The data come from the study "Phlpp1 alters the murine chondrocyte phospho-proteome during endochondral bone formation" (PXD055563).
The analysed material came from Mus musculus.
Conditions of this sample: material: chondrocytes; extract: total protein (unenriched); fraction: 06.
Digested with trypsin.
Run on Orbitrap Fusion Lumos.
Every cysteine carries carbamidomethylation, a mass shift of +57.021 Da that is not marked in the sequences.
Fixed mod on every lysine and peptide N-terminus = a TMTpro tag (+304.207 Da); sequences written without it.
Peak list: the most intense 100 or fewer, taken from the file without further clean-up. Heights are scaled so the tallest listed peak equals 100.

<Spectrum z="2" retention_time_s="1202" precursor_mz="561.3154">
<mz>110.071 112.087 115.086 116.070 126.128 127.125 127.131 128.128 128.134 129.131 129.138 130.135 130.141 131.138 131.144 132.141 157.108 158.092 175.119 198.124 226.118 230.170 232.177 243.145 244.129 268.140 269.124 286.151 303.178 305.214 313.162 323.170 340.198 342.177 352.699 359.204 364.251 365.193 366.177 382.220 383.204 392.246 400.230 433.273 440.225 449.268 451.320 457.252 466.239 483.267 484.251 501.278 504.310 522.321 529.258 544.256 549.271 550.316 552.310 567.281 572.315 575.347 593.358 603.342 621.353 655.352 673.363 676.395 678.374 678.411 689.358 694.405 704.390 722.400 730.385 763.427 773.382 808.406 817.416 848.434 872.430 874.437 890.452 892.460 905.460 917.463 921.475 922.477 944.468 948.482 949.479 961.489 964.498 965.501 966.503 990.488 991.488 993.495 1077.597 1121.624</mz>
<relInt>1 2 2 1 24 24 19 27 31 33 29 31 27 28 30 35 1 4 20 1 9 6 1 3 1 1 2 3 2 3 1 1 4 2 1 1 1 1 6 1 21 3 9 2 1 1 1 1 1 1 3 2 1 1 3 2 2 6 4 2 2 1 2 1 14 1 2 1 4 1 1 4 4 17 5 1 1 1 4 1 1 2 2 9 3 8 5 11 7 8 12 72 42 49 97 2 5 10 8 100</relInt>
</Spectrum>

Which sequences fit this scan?
SGTATPQR - firm, 99%

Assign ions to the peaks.
175.119 (y1), 303.178 (y2), 400.230 (y3), 501.278 (y4), 572.315 (y5), 673.363 (y6), 730.385 (y7), 392.246 (b1), 449.268 (b2), 550.316 (b3), 621.353 (b4), 722.400 (b5), 157.108 (y1-H2O), 158.092 (y1-NH3), 286.151 (y2-NH3), 382.220 (y3-H2O), 383.204 (y3-NH3), 483.267 (y4-H2O), 484.251 (y4-NH3), 655.352 (y6-H2O), 603.342 (b4-H2O), 704.390 (b5-H2O), 364.251 (a1), 522.321 (a3), 593.358 (a4), 694.405 (a5), 552.310 (precursor-H2O(2+)), 1121.624 (precursor), 112.087 (immonium R-NH3), 305.214 (cleaved tag), 126.128 (tag reporter), 127.125 (tag reporter), 127.131 (tag reporter), 128.128 (tag reporter), 128.134 (tag reporter), 129.131 (tag reporter), 129.138 (tag reporter), 130.135 (tag reporter), 130.141 (tag reporter), 131.138 (tag reporter), 131.144 (tag reporter), 132.141 (tag reporter)
Likely also present: QAATSPSR/2 at m/z 561.32, with 359.204 (y3), 504.310 (b2), 575.347 (b3), 676.395 (b4), 689.358 (y7), 763.427 (b5)